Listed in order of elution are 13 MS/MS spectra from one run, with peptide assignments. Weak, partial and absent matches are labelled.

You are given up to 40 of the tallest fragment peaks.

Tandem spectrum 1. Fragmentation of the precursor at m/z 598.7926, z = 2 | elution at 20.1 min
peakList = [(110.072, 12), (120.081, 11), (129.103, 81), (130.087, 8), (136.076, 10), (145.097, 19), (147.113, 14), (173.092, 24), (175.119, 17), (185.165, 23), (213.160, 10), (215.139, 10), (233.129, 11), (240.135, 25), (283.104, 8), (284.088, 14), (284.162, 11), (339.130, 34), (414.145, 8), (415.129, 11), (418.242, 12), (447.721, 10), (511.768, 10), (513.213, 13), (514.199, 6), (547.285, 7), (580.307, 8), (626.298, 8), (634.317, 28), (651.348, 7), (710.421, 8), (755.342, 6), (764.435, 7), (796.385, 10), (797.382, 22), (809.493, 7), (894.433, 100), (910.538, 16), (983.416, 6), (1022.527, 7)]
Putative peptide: MGSALM(ox)IETAR picked at isotope +1 (prob. 20%) or M(ox)GSALMIETAR picked at isotope +1 (prob. 5%)
Identified fragments for the leading candidate:
m/z 175.12: y1

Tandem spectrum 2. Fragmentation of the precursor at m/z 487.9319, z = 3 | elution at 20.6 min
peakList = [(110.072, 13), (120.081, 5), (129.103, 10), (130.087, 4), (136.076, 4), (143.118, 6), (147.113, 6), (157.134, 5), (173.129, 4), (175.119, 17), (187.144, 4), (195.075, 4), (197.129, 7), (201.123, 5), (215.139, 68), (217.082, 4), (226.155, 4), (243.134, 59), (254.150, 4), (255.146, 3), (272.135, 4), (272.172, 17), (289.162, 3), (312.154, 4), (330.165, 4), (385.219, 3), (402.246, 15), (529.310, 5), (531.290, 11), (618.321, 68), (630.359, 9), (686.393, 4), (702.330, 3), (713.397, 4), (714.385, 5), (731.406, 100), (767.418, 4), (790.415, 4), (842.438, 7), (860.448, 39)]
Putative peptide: (+26)-VQQAELHTGSLPR (prob. 40%)
Identified fragments:
m/z 175.12: y1
m/z 272.17: y2
m/z 529.31: y5
m/z 630.36: y6
m/z 767.42: y7
m/z 254.15: b2
m/z 255.15: y2-NH3
m/z 226.16: a2
m/z 110.07: imm(H)

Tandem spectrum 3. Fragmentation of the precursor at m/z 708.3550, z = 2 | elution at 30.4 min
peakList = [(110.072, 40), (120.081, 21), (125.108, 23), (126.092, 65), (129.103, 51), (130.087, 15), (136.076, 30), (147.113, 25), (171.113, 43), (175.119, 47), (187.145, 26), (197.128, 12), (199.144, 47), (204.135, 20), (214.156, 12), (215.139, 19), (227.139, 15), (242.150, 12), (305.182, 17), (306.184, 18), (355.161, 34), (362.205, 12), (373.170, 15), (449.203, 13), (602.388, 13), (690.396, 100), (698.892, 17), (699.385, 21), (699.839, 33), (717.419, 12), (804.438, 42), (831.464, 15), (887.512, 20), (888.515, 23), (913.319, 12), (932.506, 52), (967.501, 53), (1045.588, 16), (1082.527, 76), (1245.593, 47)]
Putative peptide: (ac)-KYDYNPSFAIR (prob. 90%)
PTMs: acetylation on the N-terminus | Elemental formula: C66H94N16O19 | Bonds covered: 6 of 10 | Taxon: Homo sapiens
Identified fragments:
m/z 175.12: y1
m/z 690.40: y6
m/z 804.44: y7
m/z 967.50: y8
m/z 1082.53: y9
m/z 1245.59: y10
m/z 171.11: b1
m/z 449.20: b3
m/z 306.18: a2
m/z 699.84: prec-NH3(2+)
m/z 120.08: imm(F)
m/z 136.08: imm(Y)

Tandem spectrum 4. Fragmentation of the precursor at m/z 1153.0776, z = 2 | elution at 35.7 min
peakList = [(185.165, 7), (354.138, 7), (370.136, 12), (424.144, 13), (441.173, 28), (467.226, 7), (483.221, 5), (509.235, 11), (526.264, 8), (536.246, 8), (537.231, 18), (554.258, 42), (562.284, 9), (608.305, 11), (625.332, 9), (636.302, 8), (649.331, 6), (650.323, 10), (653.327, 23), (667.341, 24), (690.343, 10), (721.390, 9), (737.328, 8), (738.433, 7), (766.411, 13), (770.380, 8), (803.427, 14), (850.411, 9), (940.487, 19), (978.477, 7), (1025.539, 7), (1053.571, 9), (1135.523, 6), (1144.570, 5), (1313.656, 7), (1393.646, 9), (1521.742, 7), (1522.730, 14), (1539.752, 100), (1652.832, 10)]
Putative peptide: LVSD(-h2o)GQALPEMEIHLQTNAEK (prob. 20%) or LVS(-h2o)DGQALPEMEIHLQTNAEK (prob. 20%)
Identified fragments for the leading candidate:
m/z 562.28: y5
m/z 690.34: y6
m/z 803.43: y7
m/z 940.49: y8
m/z 1053.57: y9
m/z 1313.66: y11
m/z 1539.75: y13
m/z 770.38: y13(2+)
m/z 1652.83: y14
m/z 653.33: b7
m/z 766.41: b8
m/z 1521.74: y13-H2O
m/z 1522.73: y13-NH3
m/z 636.30: b7-NH3
m/z 185.17: a2
m/z 625.33: a7
m/z 1144.57: prec-NH3(2+)
m/z 370.14: int(SD(-h2o)GQ)
m/z 737.33: int(PEMEIH)

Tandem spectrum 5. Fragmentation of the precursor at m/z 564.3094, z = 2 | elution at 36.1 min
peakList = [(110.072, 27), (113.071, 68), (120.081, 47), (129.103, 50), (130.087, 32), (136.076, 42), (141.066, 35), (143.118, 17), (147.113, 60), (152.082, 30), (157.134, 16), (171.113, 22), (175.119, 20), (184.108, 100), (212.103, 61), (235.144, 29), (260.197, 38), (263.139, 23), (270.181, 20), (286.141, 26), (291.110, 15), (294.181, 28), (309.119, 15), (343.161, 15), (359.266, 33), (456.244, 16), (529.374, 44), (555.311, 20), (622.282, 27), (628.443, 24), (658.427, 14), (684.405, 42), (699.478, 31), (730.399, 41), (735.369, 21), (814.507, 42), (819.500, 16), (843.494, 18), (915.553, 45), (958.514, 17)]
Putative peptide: (ac)-HELAEIVFK (prob. 80%)
Identified fragments:
m/z 147.11: y1
m/z 294.18: y2
m/z 819.50: y7
m/z 309.12: b2
m/z 622.28: b5
m/z 735.37: b6
m/z 129.10: y1-H2O
m/z 130.09: y1-NH3
m/z 291.11: b2-H2O
m/z 152.08: a1
m/z 110.07: imm(H)
m/z 120.08: imm(F)

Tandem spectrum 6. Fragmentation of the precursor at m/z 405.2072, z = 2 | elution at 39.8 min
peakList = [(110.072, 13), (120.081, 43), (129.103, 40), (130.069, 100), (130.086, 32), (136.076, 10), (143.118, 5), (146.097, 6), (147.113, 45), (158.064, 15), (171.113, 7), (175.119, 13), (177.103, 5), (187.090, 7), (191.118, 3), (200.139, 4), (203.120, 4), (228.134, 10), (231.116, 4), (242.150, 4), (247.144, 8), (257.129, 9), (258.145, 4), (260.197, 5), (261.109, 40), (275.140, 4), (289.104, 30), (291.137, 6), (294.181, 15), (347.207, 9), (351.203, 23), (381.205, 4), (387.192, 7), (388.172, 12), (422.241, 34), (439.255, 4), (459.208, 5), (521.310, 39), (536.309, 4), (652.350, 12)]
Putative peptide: (+26)-MMVAGFK (prob. 85%)
PTMs: an acetaldehyde adduct on the N-terminus | Bonds covered: 6 of 6 | Taxon: Homo sapiens
Identified fragments:
m/z 147.11: y1
m/z 294.18: y2
m/z 351.20: y3
m/z 422.24: y4
m/z 521.31: y5
m/z 652.35: y6
m/z 158.06: b1
m/z 289.10: b2
m/z 388.17: b3
m/z 459.21: b4
m/z 129.10: y1-H2O
m/z 130.09: y1-NH3
m/z 130.07: a1
m/z 261.11: a2
m/z 143.12: int(VA-CO)
m/z 171.11: int(VA)
m/z 203.12: int(MV-CO)
m/z 228.13: int(VAG)
m/z 231.12: int(MV)
m/z 120.08: imm(F)

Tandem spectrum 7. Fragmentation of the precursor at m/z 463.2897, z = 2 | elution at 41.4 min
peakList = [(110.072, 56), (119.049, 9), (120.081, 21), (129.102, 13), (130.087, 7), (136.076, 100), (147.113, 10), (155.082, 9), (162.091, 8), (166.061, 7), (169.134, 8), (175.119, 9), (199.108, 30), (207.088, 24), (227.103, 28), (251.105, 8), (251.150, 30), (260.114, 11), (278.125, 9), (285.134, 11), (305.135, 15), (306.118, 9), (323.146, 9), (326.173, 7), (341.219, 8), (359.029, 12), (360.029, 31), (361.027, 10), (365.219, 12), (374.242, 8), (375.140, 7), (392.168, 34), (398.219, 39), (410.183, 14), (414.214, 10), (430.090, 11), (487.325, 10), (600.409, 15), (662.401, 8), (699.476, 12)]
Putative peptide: (+26)-EAVLLNLK (prob. 85%)
PTMs: an acetaldehyde adduct on the N-terminus | Bonds covered: 5 of 7 | Taxon: Homo sapiens
Identified fragments:
m/z 147.11: y1
m/z 374.24: y3
m/z 487.33: y4
m/z 600.41: y5
m/z 699.48: y6
m/z 227.10: b2
m/z 326.17: b3
m/z 129.10: y1-H2O
m/z 130.09: y1-NH3
m/z 199.11: a2

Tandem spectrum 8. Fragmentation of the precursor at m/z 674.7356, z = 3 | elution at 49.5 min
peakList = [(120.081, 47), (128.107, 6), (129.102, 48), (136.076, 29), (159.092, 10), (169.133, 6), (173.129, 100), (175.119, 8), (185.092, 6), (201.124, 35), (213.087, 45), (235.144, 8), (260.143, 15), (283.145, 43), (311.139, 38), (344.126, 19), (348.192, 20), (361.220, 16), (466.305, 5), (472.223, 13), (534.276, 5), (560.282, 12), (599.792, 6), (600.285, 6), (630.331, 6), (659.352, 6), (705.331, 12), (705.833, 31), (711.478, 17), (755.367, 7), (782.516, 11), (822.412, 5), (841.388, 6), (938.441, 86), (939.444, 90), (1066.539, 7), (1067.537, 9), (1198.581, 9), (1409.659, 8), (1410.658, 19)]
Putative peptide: AKEMGLPVGTAAIAPIIAAVK picked at isotope +1 (prob. 60%)
Identified fragments:
m/z 711.48: y7
m/z 782.52: y8
m/z 630.33: b6
m/z 129.10: y1-H2O

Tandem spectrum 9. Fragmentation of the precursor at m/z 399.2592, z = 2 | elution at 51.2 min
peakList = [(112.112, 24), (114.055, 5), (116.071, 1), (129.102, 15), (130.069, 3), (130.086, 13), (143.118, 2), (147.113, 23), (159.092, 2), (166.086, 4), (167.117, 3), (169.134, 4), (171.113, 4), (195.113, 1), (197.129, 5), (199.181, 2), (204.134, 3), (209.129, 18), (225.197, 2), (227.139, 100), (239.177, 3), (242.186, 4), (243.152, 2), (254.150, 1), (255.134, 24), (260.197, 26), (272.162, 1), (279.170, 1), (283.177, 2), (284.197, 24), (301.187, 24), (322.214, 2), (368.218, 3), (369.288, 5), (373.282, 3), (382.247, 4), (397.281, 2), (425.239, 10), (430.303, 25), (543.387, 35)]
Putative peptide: (+26)-DLLGIIK (prob. 85%)
PTMs: an acetaldehyde adduct on the N-terminus | Bonds covered: 5 of 6
Identified fragments:
m/z 147.11: y1
m/z 260.20: y2
m/z 373.28: y3
m/z 430.30: y4
m/z 543.39: y5
m/z 255.13: b2
m/z 368.22: b3
m/z 425.24: b4
m/z 129.10: y1-H2O
m/z 130.09: y1-NH3
m/z 242.19: y2-H2O
m/z 114.06: a1
m/z 227.14: a2
m/z 143.12: int(LG-CO)
m/z 171.11: int(LG)
m/z 284.20: int(LLG)
m/z 397.28: int(LLGI)

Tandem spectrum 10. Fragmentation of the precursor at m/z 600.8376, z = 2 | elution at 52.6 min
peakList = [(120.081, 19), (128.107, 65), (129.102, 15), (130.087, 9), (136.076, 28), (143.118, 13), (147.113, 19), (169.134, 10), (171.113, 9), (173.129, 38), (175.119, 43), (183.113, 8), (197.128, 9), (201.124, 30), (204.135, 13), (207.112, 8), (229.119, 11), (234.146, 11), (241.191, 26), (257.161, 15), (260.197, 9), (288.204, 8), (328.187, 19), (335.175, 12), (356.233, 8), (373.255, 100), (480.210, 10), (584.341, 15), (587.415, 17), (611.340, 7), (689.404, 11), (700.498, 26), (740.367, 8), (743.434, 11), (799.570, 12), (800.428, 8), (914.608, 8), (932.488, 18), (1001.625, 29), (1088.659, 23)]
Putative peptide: (ac)-LLDQGALLMGK (prob. 70%)
Identified fragments:
m/z 147.11: y1
m/z 204.14: y2
m/z 335.18: y3
m/z 689.40: y7
m/z 932.49: y9
m/z 129.10: y1-H2O
m/z 130.09: y1-NH3
m/z 800.43: y8-NH3
m/z 128.11: a1
m/z 241.19: a2

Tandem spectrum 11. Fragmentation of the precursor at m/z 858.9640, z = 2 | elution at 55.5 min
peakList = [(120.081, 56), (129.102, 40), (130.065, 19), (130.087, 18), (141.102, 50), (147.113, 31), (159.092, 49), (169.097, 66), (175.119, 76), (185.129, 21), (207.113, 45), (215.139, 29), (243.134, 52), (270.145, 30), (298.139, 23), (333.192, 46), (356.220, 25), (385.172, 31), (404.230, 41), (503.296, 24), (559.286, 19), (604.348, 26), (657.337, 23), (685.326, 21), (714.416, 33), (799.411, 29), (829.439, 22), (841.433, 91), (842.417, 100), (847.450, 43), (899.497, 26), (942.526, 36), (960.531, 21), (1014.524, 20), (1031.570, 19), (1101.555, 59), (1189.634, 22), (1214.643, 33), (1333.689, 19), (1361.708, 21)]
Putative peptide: ELLFLSN(deam)ANPSLLER (prob. 60%) or ELLFLSNAN(deam)PSLLER (prob. 35%)
Taxon: Homo sapiens
Identified fragments for the leading candidate:
m/z 175.12: y1
m/z 714.42: y6
m/z 899.50: y8
m/z 1014.52: y9
m/z 1101.56: y10
m/z 1214.64: y11
m/z 1361.71: y12
m/z 243.13: b2
m/z 356.22: b3
m/z 215.14: a2
m/z 120.08: imm(F)

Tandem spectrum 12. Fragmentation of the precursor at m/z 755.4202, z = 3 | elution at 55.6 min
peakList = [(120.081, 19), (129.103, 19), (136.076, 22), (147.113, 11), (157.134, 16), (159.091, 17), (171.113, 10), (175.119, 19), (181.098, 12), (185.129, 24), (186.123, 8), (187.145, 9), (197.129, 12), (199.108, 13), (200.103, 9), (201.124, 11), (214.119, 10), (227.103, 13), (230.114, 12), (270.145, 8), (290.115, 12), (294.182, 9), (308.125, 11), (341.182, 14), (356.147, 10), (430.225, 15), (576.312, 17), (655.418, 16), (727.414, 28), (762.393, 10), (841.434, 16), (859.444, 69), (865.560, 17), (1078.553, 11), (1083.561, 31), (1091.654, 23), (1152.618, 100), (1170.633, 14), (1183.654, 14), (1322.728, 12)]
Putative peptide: IASSIVAQTAGIPT(-h2o)LPWSGSGLR (prob. 35%)
Identified fragments:
m/z 175.12: y1
m/z 576.31: y6
m/z 762.39: y7
m/z 859.44: y8
m/z 430.23: y8(2+)
m/z 1152.62: y11
m/z 1322.73: y13
m/z 185.13: b2
m/z 841.43: y8-H2O
m/z 341.18: b4-H2O
m/z 157.13: a2
m/z 171.11: int(VA)
m/z 181.10: int(PT(-h2o))
m/z 197.13: int(T(-h2o)L)
m/z 200.10: int(AQ)
m/z 201.12: int(SI)
m/z 230.11: int(QT)
m/z 294.18: int(IPT(-h2o))
m/z 159.09: imm(W)

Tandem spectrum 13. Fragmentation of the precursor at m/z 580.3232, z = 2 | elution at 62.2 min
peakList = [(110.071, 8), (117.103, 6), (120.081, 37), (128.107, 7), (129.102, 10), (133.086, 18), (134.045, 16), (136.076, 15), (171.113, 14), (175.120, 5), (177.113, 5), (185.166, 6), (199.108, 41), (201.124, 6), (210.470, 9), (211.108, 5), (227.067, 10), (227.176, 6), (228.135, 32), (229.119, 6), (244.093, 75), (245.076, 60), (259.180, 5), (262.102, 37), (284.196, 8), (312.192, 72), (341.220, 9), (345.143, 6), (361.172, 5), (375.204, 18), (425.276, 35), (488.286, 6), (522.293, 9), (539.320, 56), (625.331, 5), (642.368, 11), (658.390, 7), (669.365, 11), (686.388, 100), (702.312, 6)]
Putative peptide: (+26)-TALINFLVQD (prob. 90%)
PTMs: an acetaldehyde adduct on the N-terminus | Bonds covered: 8 of 9 | Taxon: Homo sapiens
Identified fragments:
m/z 134.05: y1
m/z 262.10: y2
m/z 361.17: y3
m/z 199.11: b2
m/z 312.19: b3
m/z 425.28: b4
m/z 539.32: b5
m/z 686.39: b6
m/z 244.09: y2-H2O
m/z 245.08: y2-NH3
m/z 522.29: b5-NH3
m/z 669.37: b6-NH3
m/z 171.11: a2
m/z 284.20: a3
m/z 658.39: a6
m/z 227.18: int(LI)
m/z 228.14: int(IN)
m/z 341.22: int(LIN)
m/z 375.20: int(INF)
m/z 488.29: int(LINF)
m/z 120.08: imm(F)

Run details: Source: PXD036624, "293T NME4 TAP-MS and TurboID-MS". The sample was obtained from Homo sapiens. Conditions of this sample: strain: HEK293T; material: cells; treatment: bait: NME4. The digestion used trypsin. MS2 spectra: HCD, acquired on Q Exactive HF.